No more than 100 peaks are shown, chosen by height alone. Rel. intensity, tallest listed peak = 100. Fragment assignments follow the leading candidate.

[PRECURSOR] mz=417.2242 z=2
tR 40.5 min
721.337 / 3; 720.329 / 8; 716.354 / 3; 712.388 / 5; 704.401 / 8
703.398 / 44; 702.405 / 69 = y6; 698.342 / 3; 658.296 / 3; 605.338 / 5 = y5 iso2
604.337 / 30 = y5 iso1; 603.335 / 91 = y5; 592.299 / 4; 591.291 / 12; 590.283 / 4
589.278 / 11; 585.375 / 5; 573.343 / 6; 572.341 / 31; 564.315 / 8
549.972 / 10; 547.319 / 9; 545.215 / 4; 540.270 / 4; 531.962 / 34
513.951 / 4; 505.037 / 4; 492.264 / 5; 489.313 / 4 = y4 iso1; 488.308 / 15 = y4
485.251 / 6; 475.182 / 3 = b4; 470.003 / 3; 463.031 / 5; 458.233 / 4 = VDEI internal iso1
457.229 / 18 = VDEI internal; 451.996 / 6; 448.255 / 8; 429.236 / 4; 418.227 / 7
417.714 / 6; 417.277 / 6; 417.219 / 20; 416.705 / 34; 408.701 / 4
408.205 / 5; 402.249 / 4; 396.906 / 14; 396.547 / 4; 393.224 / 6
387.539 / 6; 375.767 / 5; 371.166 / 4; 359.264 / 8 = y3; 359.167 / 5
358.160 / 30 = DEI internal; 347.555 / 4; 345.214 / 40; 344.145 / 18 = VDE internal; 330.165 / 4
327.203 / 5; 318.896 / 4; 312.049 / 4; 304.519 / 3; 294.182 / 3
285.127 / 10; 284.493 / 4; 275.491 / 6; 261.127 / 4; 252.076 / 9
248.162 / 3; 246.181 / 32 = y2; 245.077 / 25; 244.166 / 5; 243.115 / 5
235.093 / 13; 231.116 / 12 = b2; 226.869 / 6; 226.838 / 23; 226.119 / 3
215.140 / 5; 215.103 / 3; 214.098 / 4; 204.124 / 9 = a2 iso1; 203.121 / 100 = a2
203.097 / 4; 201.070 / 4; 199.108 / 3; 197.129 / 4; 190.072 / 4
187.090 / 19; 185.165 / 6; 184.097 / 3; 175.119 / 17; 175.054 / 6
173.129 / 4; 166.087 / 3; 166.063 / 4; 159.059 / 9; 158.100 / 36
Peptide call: MVDEIVK [99%]
Modified residues: none; Molecular formula: C36H64N8O12S; Calculated monoisotopic mass: 832.4364 Da; Intensity explained: 38%; Bonds covered: 5 of 6; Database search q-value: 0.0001; Neutral mass: 832.434 Da

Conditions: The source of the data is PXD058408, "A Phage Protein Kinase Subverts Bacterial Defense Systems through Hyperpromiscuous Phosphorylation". organism=Escherichia coli. Conditions of this sample: material: cells. Cleavage enzyme: trypsin. These are HCD spectra.